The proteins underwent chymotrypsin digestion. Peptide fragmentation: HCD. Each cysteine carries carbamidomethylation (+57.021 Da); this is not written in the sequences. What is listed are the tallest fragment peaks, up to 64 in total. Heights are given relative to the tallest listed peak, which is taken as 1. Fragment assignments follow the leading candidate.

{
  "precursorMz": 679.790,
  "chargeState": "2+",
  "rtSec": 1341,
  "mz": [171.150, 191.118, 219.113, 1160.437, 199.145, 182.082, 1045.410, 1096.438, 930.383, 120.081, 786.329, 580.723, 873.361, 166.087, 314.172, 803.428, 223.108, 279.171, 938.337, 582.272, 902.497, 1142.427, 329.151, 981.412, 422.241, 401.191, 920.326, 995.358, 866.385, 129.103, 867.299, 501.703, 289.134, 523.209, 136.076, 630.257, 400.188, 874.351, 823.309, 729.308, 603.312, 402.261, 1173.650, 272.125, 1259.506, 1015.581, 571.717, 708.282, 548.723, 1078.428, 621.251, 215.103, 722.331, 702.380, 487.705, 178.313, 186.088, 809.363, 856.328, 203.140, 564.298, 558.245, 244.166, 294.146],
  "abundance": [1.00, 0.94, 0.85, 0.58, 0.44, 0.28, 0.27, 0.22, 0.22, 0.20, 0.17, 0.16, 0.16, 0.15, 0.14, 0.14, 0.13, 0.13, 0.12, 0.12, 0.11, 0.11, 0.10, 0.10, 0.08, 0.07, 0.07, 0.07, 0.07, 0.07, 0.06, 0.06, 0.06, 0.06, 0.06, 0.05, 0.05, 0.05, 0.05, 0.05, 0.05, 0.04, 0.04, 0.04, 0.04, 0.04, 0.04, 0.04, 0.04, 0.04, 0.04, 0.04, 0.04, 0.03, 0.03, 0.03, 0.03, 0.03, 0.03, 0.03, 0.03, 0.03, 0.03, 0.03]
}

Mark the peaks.
166.09 [y1]; 223.11 [y2]; 294.15 [y3]; 422.24 [y4]; 582.27 [y5]; 729.31 [y6]; 786.33 [y7]; 873.36 [y8]; 930.38 [y9]; 1045.41 [y10]; 523.21 [y10²⁺]; 1160.44 [y11]; 580.72 [y11²⁺]; 1259.51 [y12]; 630.26 [y12²⁺]; 199.15 [b2]; 314.17 [b3]; 722.33 [y7-CH4SO]; 809.36 [y8-CH4SO]; 856.33 [y8-NH3]; 866.39 [y9-CH4SO]; 981.41 [y10-CH4SO]; 1096.44 [y11-CH4SO]; 1142.43 [y11-H2O]; 548.72 [y11-CH4SO²⁺]; 571.72 [y11-H2O²⁺]; 621.25 [y12-H2O²⁺]; 171.15 [a2]; 215.10 [int. VD]; 289.13 [int. CK]; 120.08 [imm. F]

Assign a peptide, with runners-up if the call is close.
1) VVDN[Deamidated]GSGM[Oxidation]CKAGF, probability 99%

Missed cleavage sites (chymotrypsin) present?
No.

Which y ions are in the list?
y1, y2, y3, y4, y5, y6, y7, y8, y9, y10, y11 and y12.